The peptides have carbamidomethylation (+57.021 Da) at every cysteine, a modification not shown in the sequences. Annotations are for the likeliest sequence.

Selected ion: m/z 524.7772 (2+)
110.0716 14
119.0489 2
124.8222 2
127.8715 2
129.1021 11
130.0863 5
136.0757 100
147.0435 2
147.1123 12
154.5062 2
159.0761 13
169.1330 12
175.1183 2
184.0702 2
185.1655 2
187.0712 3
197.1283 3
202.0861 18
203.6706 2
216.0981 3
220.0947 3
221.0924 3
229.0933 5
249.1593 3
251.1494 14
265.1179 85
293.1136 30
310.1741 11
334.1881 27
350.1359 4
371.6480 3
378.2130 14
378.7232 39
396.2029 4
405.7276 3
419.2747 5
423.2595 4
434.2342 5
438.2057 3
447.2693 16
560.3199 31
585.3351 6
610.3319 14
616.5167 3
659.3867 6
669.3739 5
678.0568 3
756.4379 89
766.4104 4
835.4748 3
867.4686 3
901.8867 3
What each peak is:
147.1123 y1
310.1741 y2
423.2595 y3
560.3199 y4
659.3867 y5
756.4379 y6
378.7232 y6^2+
293.1136 b2
129.1021 y1-H2O
130.0863 y1-NH3
867.4686 y7-H2O
434.2342 y7-H2O^2+
265.1179 a2
169.1330 internal PV-CO
197.1283 internal PV
251.1494 internal HL
334.1881 internal PVH
447.2693 internal PVHL
610.3319 internal PVHLY
110.0716 imm H
136.0757 imm Y
Assignment: YEPVHLYK [99%]
Chemical formula: C51H73N11O13
Theoretical neutral mass: 1047.5389 Da
Explained intensity: 80%
Protein match: 5'-nucleotidase domain-containing protein 3 (NT5DC3, Q86UY8)
Location: 241-248
Organism: Homo sapiens

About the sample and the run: Source species: Homo sapiens. The fragments were produced by HCD.